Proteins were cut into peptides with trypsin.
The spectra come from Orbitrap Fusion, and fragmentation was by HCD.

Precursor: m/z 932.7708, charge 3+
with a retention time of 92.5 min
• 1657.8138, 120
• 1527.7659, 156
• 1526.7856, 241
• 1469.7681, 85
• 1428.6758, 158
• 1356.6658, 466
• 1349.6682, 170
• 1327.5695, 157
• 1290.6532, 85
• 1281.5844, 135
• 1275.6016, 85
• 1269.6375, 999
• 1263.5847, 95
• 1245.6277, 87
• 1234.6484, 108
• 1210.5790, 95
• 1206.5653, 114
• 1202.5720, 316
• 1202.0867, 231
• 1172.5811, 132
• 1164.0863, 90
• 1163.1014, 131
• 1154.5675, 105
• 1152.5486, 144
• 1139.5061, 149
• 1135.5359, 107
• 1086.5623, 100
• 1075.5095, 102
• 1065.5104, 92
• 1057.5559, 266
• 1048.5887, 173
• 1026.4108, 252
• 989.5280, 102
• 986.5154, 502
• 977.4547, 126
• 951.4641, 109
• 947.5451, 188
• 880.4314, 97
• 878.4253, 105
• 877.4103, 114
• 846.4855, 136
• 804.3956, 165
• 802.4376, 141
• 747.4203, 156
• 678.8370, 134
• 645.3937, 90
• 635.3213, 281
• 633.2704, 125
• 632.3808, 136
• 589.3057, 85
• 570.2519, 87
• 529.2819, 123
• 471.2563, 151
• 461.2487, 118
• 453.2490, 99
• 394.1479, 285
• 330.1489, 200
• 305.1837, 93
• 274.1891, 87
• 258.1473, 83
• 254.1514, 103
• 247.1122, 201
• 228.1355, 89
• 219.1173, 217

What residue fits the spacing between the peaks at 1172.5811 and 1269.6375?
Observed difference: 97.0564. Matching residue: proline (P). Residue mass: 97.0528.

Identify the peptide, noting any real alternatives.
M(+15.99)VM(+15.99)PSWFDLMGLSPDAPEDEAGIKK
Confidence: 99%
Competing matches: none

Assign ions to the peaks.
1269.64 y12
986.52 y9
1356.67 y13
394.15 b3
635.32 y12++
1057.56 y10
1026.41 b8
1526.79 y15
1202.09 y22++
219.12 a2
247.11 b2
330.15 b3-CH4SO
1327.57 b11
1139.51 b9
678.84 y13++
1172.58 y11
633.27 int. PSWFD
529.28 y10++
1657.81 y16
1154.57 y11-H2O
645.39 y6
1469.77 y14
1275.60 y23++
258.15 int. GLS

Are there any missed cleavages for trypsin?
Uncut after K24; total 1.

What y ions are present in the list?
y6, y9, y10, y11, y12, y13, y14, y15, y16, y22 and y23.

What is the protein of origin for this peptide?
Acyl-protein thioesterase 2 (LYPLA2, O95372), residues 70 to 94.

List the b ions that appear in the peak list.
b2, b3, b8, b9 and b11.